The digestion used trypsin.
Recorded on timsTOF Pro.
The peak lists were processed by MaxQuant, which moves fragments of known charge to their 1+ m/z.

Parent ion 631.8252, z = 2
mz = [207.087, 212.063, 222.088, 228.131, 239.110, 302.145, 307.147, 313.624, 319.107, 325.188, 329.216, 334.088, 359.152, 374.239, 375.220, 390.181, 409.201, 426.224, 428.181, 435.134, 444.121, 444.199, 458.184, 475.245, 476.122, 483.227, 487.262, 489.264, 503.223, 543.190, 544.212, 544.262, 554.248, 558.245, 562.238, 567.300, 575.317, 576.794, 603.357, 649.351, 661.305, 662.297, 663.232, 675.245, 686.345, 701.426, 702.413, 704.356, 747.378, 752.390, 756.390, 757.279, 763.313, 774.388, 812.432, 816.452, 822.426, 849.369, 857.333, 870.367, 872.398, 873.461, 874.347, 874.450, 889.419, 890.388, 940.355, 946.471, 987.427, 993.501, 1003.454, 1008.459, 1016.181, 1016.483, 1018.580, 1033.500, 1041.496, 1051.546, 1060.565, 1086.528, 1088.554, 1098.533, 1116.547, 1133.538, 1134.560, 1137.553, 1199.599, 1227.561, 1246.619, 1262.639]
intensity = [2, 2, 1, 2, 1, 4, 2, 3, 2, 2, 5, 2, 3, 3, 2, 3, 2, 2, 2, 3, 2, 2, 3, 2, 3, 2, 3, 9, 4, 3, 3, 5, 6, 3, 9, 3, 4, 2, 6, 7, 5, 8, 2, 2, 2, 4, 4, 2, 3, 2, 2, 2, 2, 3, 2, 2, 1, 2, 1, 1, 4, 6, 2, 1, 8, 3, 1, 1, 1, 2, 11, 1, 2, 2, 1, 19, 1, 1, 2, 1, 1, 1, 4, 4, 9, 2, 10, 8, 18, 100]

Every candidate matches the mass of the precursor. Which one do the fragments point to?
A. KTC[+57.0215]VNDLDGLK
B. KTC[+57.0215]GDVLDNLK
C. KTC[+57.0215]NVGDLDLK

(B)
Compare the matched b and y ions: 8 for A, 14 for B and 8 for C.

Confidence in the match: 99%
Labelled peaks:
int TC[+57.0215]G	319.107
y3	374.239
b3	390.181
y4	489.264
b5-18	544.212
b5	562.238
b6	661.305
y6	701.426
b7-18	756.390
b7	774.388
y7	816.452
b8-17	872.398
y8	873.461
b8	889.419
b9	1003.454
y9-17	1016.483
y9	1033.500
a10	1088.554
b10-18	1098.533
b10	1116.547
y10	1134.560